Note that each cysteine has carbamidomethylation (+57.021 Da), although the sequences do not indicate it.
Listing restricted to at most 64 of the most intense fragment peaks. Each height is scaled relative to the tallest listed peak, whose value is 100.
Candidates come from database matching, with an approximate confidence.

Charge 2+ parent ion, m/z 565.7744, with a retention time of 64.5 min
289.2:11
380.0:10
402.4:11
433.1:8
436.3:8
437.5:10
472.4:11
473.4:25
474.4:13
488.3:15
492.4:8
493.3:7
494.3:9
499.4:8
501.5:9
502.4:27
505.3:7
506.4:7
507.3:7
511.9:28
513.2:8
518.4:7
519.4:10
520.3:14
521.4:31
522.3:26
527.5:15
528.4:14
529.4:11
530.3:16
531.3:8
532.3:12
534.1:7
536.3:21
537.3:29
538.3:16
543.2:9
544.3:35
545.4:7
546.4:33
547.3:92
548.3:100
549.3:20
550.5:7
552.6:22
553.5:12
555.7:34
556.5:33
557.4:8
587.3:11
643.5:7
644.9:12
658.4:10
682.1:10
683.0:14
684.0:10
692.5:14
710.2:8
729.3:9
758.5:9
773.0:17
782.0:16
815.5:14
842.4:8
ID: DAEGDVAALNR (99%)
Chemical formula: C45H75N15O19 | Calculated monoisotopic mass: 1129.5364 Da | Share of listed intensity explained: 18% | Cleavages seen: 7 of 10 | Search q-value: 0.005 | Protein: Isoform 2 of Tropomyosin alpha-4 chain (TPM4, P67936-2) | Residues: 80-90 | Precursor neutral mass: 1129.534 Da | Cleavage: one end was not made by the enzyme
Ion assignments: y2 = 289.2; y3 = 402.4; y4 = 473.4; y5 = 544.3; y6 = 643.5; y7 = 758.5; y7 2+ = 380.0; y8 = 815.5; b5 = 488.3; b6 = 587.3; b7 = 658.4; b8 = 729.3; b9 = 842.4; y10-H2O 2+ = 499.4; y5 isotope = 545.4

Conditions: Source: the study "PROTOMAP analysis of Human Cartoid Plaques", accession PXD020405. organism=Homo sapiens. The proteins were cleaved with trypsin. Ion dissociation was performed by CID. Fragments were measured at unit resolution, so match them within 0.5 m/z.